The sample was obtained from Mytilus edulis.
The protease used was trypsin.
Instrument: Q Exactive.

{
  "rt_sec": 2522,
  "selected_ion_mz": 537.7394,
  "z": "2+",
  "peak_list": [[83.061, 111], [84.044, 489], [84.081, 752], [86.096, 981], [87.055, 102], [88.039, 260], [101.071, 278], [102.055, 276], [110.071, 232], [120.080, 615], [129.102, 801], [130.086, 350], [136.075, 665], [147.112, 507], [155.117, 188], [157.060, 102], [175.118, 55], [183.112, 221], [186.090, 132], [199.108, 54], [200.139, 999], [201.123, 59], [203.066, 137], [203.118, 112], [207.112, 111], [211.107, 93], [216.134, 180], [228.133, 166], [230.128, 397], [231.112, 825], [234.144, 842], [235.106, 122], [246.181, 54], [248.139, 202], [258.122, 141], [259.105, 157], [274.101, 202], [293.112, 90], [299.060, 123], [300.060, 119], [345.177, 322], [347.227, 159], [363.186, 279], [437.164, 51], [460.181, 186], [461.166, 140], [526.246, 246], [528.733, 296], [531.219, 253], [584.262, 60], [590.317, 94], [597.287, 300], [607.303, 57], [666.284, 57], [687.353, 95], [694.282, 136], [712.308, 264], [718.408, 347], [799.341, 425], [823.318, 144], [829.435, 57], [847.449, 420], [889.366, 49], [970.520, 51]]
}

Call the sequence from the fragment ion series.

The precursor m/z of 537.7394 at charge 2+ translates to a neutral mass of 1073.464 Da.

y ions: C-terminus first, starting mass water plus a proton (19.018):
y1 147.112: +128.094 = K
y2 234.144: +87.032 = S
y3 363.186: +129.042 = E
y4 526.246: +163.060 = Y
y5 597.287: +71.041 = A
y6 712.308: +115.021 = D
y7 799.341: +87.033 = S
The gap from the last y ion to the whole peptide (MH+) is 275.13, which corresponds to a gap that may be F + Q, or K + M(+15.99) (this step gives no order)

Partial sequence: [gap 275.13]SDAYESK.

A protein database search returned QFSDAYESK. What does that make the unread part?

275.13 = QF (calculated 275.127)
The peptide's calculated mass is 1073.467 Da.

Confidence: 99%
Peak labels: y2 234.144, y1-H2O 129.102, imm(K-NH3) 84.081, imm(Y) 136.075, imm(F) 120.080, y1 147.112, imm(E-H2O) 84.044, y7 799.341, y1-NH3 130.086, y3-H2O 345.177, y5 597.287, parent-H2O++ 528.733, y3 363.186, a1 101.071, imm(E) 102.055, y6 712.308, imm(D) 88.039, b5-H2O 531.219, y4 526.246, a2 248.139, internal SDA 274.101, b4-H2O 460.181, y2-H2O 216.134, b2-NH3 259.105, b7-H2O 823.318, b2-H2O 258.122, b4-NH3 461.166, internal SD 203.066, b6-H2O 694.282, internal FS 235.106, internal FS-CO 207.112, internal YE 293.112, internal SDAY 437.164